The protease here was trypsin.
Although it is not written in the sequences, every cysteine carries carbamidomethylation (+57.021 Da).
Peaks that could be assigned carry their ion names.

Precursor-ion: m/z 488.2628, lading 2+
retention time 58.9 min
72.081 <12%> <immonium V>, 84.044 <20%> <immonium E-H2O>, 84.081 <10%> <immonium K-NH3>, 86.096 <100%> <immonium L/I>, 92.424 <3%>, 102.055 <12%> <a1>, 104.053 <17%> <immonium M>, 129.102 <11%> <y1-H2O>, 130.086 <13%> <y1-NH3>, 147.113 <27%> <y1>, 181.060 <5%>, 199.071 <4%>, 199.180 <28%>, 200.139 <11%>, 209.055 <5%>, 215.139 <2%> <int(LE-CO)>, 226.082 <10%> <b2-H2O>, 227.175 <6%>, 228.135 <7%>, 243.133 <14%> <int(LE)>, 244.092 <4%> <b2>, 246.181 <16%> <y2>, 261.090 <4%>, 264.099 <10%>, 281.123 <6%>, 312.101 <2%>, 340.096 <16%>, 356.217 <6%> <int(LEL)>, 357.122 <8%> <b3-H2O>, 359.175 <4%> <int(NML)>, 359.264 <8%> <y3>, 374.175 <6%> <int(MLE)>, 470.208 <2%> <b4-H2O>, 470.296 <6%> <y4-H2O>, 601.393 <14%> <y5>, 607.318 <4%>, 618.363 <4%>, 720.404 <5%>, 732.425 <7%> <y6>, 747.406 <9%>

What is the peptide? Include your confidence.
* ENMLELVK	99%

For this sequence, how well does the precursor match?
+0.4 ppm, based on a calculated m/z of 488.2626.

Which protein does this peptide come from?
Large ribosomal subunit protein uL1 (rplA, P56029, Helicobacter pylori), residues 188 to 195.